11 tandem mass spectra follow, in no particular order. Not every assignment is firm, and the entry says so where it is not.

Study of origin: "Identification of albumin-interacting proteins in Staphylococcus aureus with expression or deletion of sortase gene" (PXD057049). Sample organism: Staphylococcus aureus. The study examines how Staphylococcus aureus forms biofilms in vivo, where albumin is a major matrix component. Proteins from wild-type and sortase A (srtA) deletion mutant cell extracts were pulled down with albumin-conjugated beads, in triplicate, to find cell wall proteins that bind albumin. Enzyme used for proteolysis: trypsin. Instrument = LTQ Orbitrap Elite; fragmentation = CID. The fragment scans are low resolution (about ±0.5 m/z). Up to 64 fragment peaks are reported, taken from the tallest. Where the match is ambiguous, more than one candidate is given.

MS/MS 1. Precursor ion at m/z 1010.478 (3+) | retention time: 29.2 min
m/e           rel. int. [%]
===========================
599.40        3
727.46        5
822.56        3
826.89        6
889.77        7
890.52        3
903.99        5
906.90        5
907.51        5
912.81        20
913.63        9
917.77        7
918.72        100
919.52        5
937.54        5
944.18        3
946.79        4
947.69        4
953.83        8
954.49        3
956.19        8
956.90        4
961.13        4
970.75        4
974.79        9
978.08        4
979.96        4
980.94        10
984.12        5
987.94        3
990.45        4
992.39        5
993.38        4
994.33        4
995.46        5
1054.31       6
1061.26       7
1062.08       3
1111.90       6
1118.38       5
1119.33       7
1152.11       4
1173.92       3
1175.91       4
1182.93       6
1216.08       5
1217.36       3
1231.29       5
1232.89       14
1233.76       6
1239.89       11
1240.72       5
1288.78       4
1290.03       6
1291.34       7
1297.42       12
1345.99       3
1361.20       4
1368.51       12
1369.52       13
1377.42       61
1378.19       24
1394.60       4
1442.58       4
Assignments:
599.40 → y5
727.46 → y6
1232.89 → y20(2+)
1377.42 → y22(2+)
1152.11 → b18(2+)
1216.08 → b19(2+)
992.39 → b8-H2O
1297.42 → y21(2+) or b11
Top candidate: YIC[+57.0215]ENQDSISSK[+58.0055]LKEC[+57.0215]C[+57.0215]EKPLLEK
Conf.: outside chance
Also possible: YIC[+57.0215]ENQDSISSKLK[+58.0055]EC[+57.0215]C[+57.0215]EKPLLEK - outside chance
Neutral mass: 3028.412 Da

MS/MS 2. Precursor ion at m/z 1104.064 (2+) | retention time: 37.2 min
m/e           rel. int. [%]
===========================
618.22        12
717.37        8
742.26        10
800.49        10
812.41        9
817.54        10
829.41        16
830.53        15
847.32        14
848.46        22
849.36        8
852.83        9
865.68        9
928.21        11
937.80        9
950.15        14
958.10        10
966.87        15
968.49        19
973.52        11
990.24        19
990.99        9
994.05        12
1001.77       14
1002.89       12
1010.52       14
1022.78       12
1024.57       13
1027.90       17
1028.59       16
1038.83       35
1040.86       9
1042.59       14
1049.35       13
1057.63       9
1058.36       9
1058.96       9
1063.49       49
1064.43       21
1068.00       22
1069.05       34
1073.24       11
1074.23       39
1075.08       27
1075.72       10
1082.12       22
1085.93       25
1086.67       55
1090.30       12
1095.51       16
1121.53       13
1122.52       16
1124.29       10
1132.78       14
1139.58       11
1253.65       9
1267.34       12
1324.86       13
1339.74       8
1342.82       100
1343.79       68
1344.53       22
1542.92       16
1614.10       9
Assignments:
817.54 → y7
1132.78 → y10
1342.82 → y12
1542.92 → y14
1614.10 → y15
1075.72 → b11
800.49 → y7-NH3
1028.59 → y9-NH3
847.32 → b9-H2O
848.46 → b9-NH3
1057.63 → b11-H2O
849.36 → b9-NH3 isotope
1343.79 → y12 isotope
Top candidate: YGNTSAASIPLSIDQELKN[+0.9840]GK
Conf.: favoured
Also possible: YGNTSAASIPLSIDQ[+0.9840]ELKNGK - outside chance
Neutral mass: 2206.113 Da

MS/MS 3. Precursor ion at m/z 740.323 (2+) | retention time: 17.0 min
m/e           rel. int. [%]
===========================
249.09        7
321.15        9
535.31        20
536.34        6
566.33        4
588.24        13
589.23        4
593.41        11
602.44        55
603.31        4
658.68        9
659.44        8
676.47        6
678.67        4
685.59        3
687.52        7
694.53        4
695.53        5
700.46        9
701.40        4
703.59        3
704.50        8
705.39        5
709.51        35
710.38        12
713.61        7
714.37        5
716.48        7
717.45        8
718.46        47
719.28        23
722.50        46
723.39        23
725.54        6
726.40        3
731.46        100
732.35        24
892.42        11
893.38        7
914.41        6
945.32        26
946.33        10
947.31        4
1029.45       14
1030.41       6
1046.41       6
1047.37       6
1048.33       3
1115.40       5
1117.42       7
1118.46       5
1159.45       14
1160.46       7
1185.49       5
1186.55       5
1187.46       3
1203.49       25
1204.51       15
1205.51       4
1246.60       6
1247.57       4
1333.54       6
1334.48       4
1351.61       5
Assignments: none made
Top candidate: unknown
Neutral mass: 1478.631 Da

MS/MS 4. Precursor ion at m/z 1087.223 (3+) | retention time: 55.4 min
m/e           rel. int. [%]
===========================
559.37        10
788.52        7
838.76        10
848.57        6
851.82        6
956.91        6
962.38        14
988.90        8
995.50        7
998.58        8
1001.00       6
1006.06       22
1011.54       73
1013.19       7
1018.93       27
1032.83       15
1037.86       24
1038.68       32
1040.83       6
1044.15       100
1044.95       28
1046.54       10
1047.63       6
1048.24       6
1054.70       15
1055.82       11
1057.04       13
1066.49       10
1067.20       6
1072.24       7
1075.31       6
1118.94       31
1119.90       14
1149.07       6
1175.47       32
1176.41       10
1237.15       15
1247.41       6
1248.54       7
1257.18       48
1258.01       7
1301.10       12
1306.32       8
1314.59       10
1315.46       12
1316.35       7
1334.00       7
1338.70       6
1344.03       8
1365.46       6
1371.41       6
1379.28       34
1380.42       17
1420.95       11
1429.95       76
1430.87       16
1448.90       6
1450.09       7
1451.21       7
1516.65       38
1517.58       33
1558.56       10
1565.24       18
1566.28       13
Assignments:
559.37 → y5
788.52 → y7
1054.70 → y9
848.57 → y14(2+)
962.38 → y16(2+)
1018.93 → y17(2+)
1075.31 → y18(2+)
1118.94 → y19(2+)
1175.47 → y20(2+)
1257.18 → y21(2+)
1314.59 → y22(2+)
1516.65 → y25(2+)
1011.54 → y25(3+)
1565.24 → y26(2+)
1301.10 → b21(2+)
1055.82 → y9 isotope
Top candidate: MPC[+57.0215]TE[+14.0157]DYLSLILNRLC[+57.0215]VLHEKTPVSEK
Conf.: uncertain
Also possible: MPC[+57.0215]TED[+14.0157]YLSLILNRLC[+57.0215]VLHEKTPVSEK - outside chance
Neutral mass: 3258.647 Da

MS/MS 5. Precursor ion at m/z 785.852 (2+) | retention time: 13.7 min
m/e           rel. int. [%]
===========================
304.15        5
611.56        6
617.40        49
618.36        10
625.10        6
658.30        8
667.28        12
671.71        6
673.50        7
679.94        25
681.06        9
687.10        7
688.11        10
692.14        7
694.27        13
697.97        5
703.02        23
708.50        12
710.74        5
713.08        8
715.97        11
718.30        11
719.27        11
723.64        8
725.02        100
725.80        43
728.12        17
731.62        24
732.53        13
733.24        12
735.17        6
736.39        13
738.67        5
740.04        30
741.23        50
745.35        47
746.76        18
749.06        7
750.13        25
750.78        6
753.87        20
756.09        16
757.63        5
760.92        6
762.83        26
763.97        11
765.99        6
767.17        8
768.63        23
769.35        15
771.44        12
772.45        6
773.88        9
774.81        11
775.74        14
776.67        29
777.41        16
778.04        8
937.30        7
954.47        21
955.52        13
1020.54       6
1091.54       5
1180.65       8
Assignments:
304.15 → y2
617.40 → y5
745.35 → y6
736.39 → y12(2+)
725.02 → b6
954.47 → b8
1180.65 → b10
937.30 → b8-NH3
776.67 → precursor-H2O(2+)
618.36 → y5 isotope
955.52 → b8 isotope
Top candidate: VGTRC[+57.0215]C[+47.9847]TKPESER
Conf.: favoured
Neutral mass: 1569.689 Da

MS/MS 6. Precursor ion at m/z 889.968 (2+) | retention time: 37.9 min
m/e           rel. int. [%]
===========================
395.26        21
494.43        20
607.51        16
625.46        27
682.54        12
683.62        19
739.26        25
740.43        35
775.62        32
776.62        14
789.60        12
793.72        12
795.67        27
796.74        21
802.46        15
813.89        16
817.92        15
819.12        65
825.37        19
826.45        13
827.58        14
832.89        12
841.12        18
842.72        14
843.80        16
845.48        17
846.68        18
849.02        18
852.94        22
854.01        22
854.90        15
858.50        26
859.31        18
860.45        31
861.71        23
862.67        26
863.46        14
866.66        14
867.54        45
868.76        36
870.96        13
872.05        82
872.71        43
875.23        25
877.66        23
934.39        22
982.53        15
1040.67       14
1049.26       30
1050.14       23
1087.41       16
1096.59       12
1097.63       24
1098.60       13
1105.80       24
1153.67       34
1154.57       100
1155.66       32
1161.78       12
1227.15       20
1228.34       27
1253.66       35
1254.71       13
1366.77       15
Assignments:
867.54 → y8
982.53 → y9
1097.63 → y10
1154.57 → y11
1253.66 → y12
1366.77 → y13
740.43 → y14(2+)
625.46 → b6
682.54 → b7
1040.67 → b11
395.26 → b4-H2O
607.51 → b6-H2O
1098.60 → y10 isotope
1155.66 → y11 isotope
1254.71 → y12 isotope
Top candidate: LSVILVGN[+0.9840]DGASQSYVR
Conf.: secure
PTMs: deamidation on N8
Intensity explained: 27%
Neutral mass: 1777.921 Da

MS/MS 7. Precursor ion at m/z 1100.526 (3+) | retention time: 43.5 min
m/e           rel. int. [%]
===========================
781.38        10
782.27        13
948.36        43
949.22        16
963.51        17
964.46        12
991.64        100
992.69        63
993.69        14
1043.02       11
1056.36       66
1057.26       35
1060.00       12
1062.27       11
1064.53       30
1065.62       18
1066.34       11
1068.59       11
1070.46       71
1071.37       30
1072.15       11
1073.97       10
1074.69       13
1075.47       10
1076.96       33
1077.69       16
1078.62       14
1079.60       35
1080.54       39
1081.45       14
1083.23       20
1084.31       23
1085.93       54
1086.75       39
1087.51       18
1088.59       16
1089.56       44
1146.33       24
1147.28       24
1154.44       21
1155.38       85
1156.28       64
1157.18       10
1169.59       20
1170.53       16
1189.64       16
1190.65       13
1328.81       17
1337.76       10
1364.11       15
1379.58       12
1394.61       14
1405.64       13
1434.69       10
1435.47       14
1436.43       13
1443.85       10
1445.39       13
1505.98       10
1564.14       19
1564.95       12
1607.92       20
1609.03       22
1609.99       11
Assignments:
991.64 → y8
1607.92 → y13
948.36 → y15(2+)
1056.36 → y17(2+)
1364.11 → y22(2+)
1443.85 → y23(2+)
963.51 → b8
1189.64 → b10
1405.64 → b12
781.38 → b13(2+)
1155.38 → b19(2+)
964.46 → b8 isotope
992.69 → y8 isotope
1190.65 → b10 isotope
1609.03 → y13 isotope
Top candidate: VGTRC[+57.0215]C[+57.0215]TKPESERMPC[+57.0215]TE[+14.0157]DYLSLILNR
Conf.: outside chance
Also possible: VGTRC[+57.0215]C[+57.0215]TKPESERMPC[+57.0215]TED[+14.0157]YLSLILNR - outside chance
Neutral mass: 3298.556 Da

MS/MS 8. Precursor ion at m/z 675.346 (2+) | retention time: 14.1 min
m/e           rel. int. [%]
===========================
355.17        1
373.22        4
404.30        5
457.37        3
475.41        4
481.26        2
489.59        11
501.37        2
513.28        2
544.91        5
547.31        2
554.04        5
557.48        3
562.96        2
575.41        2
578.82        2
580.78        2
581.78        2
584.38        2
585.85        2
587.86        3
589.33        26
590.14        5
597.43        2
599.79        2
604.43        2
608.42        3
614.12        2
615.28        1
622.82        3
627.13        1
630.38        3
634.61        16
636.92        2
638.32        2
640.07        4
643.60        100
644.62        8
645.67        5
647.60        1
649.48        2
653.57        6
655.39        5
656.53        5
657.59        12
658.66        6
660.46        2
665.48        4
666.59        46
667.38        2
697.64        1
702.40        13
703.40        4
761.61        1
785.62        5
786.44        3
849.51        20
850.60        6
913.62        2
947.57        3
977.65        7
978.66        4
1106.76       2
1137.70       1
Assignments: none made
Top candidate: unidentified
Neutral mass: 1348.677 Da

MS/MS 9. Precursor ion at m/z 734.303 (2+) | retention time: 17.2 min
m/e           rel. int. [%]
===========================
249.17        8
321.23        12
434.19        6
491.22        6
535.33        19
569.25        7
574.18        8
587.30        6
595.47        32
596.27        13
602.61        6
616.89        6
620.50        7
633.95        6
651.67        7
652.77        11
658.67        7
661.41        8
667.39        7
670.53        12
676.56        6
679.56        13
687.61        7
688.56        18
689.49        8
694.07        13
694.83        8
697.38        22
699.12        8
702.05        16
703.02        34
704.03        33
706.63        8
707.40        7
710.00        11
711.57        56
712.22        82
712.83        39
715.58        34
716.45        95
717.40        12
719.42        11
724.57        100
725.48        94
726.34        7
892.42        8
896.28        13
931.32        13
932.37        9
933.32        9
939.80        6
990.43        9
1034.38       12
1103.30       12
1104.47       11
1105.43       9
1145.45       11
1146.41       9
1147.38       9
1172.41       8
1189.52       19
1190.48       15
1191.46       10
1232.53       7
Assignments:
569.25 → y4
716.45 → y5
661.41 → b10(2+)
1147.38 → b9-H2O
717.40 → y5 isotope
Top candidate: YEGMDRFDC[+47.9847]RK
Conf.: probable
PTMs: trioxidation on C9
Intensity explained: 11%
Neutral mass: 1466.591 Da

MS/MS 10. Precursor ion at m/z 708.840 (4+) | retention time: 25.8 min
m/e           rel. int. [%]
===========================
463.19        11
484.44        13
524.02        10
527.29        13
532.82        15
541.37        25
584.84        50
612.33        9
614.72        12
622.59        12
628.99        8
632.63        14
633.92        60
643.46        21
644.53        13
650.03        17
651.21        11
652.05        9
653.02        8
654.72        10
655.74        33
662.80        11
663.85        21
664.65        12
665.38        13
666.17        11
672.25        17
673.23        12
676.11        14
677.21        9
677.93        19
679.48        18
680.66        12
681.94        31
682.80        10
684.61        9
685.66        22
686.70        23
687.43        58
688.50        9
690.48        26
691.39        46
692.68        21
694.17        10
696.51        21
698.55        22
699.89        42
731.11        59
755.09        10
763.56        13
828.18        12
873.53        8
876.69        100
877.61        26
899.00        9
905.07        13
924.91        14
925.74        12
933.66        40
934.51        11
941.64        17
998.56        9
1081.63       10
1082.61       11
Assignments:
763.56 → y14(2+)
828.18 → y15(2+)
876.69 → y16(2+)
584.84 → y16(3+)
933.66 → y17(2+)
731.11 → y20(3+)
1081.63 → b9
541.37 → b9(2+)
905.07 → b15(2+)
484.44 → b8(2+) or b12(3+)
Top candidate: HFKDDPNINPEE[+14.0157]C[+57.0215]VVVSPDHGGVTR
Conf.: favoured
Also possible: HFKDDPNINPE[+14.0157]EC[+57.0215]VVVSPDHGGVTR - outside chance
Neutral mass: 2831.331 Da

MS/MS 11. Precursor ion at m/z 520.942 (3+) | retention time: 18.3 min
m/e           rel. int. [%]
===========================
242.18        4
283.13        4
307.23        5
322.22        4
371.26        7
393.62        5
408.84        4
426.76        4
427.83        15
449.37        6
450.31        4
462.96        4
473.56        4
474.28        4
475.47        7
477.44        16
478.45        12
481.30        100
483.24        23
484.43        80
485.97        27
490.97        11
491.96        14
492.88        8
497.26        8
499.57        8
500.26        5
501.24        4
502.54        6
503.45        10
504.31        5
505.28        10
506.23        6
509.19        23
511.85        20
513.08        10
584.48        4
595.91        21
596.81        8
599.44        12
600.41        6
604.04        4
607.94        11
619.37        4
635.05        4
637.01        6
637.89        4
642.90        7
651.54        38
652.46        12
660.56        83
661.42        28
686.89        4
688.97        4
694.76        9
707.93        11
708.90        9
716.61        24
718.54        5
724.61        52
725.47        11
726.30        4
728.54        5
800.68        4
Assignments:
599.44 → y5
595.91 → y9(2+)
660.56 → y10(2+)
724.61 → y11(2+)
242.18 → b2
707.93 → b11(2+)
651.54 → y10-H2O(2+)
600.41 → y5 isotope
Top candidate: LKEC[+57.0215]C[+57.0215]E[+14.0157]KPLLEK
Conf.: uncertain
Also possible: LKEC[+57.0215]C[+57.0215]EK[+14.0157]PLLEK - outside chance; LKEC[+57.0215]C[+57.0215]EKPLLE[+14.0157]K - outside chance
Neutral mass: 1559.804 Da